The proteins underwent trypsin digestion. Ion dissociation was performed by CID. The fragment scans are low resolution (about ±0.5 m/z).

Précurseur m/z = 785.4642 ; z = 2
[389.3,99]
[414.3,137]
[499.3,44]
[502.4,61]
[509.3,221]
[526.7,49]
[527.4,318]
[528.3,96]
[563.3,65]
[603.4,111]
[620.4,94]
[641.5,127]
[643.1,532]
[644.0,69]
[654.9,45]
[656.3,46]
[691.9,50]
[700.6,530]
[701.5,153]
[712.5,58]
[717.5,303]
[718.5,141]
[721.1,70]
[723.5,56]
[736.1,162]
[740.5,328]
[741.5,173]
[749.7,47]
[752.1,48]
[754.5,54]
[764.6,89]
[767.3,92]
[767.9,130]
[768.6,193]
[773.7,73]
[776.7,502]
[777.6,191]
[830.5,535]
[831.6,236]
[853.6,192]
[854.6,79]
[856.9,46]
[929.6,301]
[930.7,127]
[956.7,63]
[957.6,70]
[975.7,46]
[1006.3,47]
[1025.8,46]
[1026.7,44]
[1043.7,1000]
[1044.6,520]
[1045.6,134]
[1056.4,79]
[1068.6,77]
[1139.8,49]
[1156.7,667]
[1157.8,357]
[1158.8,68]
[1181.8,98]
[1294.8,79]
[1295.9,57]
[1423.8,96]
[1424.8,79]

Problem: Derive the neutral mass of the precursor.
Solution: 1568.914 Da, which is the difference m/z − 1.00728 multiplied by 2.

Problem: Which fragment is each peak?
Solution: 389.3 (y3), 414.3 (b4), 499.3 (a5), 502.4 (y4), 509.3 (b5-H2O), 527.4 (b5), 528.3 (b5 13C), 603.4 (y5), 641.5 (b6), 643.1 (y11++), 700.6 (y12++), 717.5 (y6), 718.5 (y6 13C), 723.5 (b7-NH3), 736.1 (y13++), 740.5 (b7), 741.5 (b7 13C), 776.7 (prec-H2O++), 830.5 (y7), 831.6 (y7 13C), 853.6 (b8), 854.6 (b8 13C), 929.6 (y8), 930.7 (y8 13C), 1043.7 (y9), 1044.6 (y9 13C), 1068.6 (b10), 1139.8 (y10-NH3), 1156.7 (y10), 1157.8 (y10 13C), 1181.8 (b11), 1294.8 (b12), 1295.9 (b12 13C), 1423.8 (b13), 1424.8 (b13 13C)

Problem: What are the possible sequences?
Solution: VADKLNVINTLLEK
Confidence: 0.99
Competing matches: none close

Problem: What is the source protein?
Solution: Phosphoglycerate kinase (pgk, A0A1M6EF15, Butyrivibrio fibrisolvens), residues 211 to 224.

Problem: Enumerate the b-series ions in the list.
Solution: b4, b5, b6, b7, b8, b10, b11, b12 and b13.

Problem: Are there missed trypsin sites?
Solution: 1 (after K4).

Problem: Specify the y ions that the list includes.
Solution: y3, y4, y5, y6, y7, y8, y9, y10, y11, y12 and y13.